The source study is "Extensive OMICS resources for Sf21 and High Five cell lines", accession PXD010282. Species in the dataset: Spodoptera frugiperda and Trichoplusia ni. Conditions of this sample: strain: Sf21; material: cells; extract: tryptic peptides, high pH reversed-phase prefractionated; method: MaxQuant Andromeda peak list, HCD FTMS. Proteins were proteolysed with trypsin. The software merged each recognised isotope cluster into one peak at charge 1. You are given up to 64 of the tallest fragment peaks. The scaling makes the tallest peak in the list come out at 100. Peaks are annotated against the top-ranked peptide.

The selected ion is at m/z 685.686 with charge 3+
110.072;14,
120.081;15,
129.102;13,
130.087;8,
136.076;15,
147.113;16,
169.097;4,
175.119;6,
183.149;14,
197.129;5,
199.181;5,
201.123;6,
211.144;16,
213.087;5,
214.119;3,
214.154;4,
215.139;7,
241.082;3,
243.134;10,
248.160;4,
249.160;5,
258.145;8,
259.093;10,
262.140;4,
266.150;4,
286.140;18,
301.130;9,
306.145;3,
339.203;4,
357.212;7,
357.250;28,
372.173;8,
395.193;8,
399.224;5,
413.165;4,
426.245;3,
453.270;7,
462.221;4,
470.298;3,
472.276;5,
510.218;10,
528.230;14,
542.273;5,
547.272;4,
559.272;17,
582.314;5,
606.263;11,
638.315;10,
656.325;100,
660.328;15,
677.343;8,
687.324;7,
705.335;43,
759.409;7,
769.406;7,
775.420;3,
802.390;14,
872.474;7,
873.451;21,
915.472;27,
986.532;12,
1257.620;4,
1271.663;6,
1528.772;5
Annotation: 147.11 [y1] | 262.14 [y2] | 462.22 [y4] | 559.27 [y5] | 656.33 [y6] | 769.41 [y7] | 301.13 [b2] | 606.26 [b5] | 705.34 [b6] | 802.39 [b7] | 915.47 [b8] | 129.10 [y1-H2O] | 130.09 [y1-NH3] | 638.32 [y6-H2O] | 687.32 [b6-H2O] | 677.34 [a6] | 169.10 [int PA] | 183.15 [int PL-CO] | 197.13 [int VP] | 211.14 [int PL] | 215.14 [int IE-CO] | 241.08 [int EE-H2O] | 243.13 [int IE] | 259.09 [int EE] | 266.15 [int PPA] | 306.15 [int SFA] | 395.19 [int PPAE] | 413.17 [int PAED] | 453.27 [int PLIE] | 510.22 [int PPAED] | 582.31 [int PLIEE] | 110.07 [imm(H)] | 120.08 [imm(F)] | 136.08 [imm(Y)]
Likeliest peptide: YHSFAVPLIEEIPPAEDK
Estimated confidence: 99%
Chemical formula: C96H143N21O29 | Share of listed intensity explained: 66% | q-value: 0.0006 | Precursor neutral mass: 2054.036 Da | Stretches of unproven order: Y1-H2, S3-A5, I9-E11, A15-E16